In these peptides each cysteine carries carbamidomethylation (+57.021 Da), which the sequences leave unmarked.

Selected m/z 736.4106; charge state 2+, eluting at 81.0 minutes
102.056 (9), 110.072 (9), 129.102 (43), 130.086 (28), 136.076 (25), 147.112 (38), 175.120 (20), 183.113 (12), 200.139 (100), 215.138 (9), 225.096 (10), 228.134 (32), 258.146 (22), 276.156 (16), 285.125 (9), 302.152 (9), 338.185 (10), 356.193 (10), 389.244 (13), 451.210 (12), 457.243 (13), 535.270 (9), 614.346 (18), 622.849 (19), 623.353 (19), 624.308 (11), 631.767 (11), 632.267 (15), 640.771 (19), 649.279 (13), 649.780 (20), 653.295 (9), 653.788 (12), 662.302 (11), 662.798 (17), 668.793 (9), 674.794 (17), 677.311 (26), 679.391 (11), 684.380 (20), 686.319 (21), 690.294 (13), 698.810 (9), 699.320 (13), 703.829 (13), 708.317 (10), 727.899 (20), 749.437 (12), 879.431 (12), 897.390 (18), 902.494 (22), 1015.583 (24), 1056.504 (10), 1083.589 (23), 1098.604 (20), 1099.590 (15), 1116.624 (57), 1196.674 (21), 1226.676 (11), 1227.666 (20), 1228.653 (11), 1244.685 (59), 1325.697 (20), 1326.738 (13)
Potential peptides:
1. NIQTIVREELEK [secure, 99%]
Formula: C63H110N18O22
Mass error: +1.7 ppm
Cleavages seen: 8 of 11
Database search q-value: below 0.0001
Protein's organism: Bacillus atrophaeus
Order not shown by the fragments: V6-E9
Peak assignments:
imm. E 102.056
y1-H2O 129.102
y1-NH3 130.086
y1 147.112
a2 200.139
internal TI 215.138
b2 228.134
y2-H2O 258.146
y2 276.156
b3-H2O 338.185
b3 356.193
y3 389.244
b4 457.243
y10²⁺ 622.849
y10²⁺ M+1 623.353
y11²⁺ 679.391
p-NH3²⁺ 727.899
y7 902.494
y8 1015.583
b9 1083.589
y9-H2O 1098.604
y9-NH3 1099.590
y9 1116.624
b10 1196.674
y10-H2O 1226.676
y10-NH3 1227.666
y10 1244.685
b11 1325.697

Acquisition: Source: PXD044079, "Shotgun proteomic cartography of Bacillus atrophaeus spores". The sample originates from Bacillus atrophaeus ATCC 9372. Conditions of this sample: strain: ATCC 9372; material: spores; extract: SDS-PAGE single band, trypsin digest. Cleaved with trypsin. The data come from Q Exactive HF.